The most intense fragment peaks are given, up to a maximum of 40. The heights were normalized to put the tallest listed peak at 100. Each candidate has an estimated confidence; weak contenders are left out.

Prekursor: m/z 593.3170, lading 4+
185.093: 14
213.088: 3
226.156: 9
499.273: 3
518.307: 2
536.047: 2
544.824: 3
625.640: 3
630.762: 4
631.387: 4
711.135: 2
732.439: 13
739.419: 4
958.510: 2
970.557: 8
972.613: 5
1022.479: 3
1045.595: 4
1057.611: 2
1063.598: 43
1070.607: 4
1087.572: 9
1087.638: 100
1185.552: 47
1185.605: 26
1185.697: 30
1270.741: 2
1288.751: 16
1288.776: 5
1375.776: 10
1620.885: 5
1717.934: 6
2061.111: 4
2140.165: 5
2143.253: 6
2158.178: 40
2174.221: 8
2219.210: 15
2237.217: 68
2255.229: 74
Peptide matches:
1. DPPKQSPGSTSPKPPHTLSRKQ (0.99)
Chemical formula: C102H168N32O33
Calculated monoisotopic mass: 2369.2452 Da
Precursor error: -2.6 ppm
Share of listed intensity explained: 53%
Bonds covered: 11 of 21
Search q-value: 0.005
Organism: Homo sapiens
Precursor neutral mass: 2369.239 Da
Order not fixed by the main ion series: K4-S6, G8-T10, P12-K13, P14-H16, S19-Q22
Peak annotations: a2 at 185.093 | b2 at 213.088 | int. PK at 226.156 | y4 at 518.307 | y5 at 631.387 | y6 at 732.439 | y18-NH3^2 at 958.510 | y9-H2O at 1045.595 | y9 at 1063.598 | y11-H2O at 1270.741 | y11 at 1288.751 | y12 at 1375.776 | y15 at 1620.885 | y16 at 1717.934 | y19 at 2061.111 | y20-H2O at 2140.165 | y20 at 2158.178 | y21-H2O at 2237.217 | y21 at 2255.229

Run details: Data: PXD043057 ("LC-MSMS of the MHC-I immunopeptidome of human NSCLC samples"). The sample was prepared from Homo sapiens. Recorded for this sample: material: lung tumor tissue; clinical group: non-small cell lung carcinoma; extract: MHC class I immunoprecipitation (W6/32), eluted peptides. No digest: the peptides were measured without adding a protease. Tandem mass spectra were obtained on orbitrap.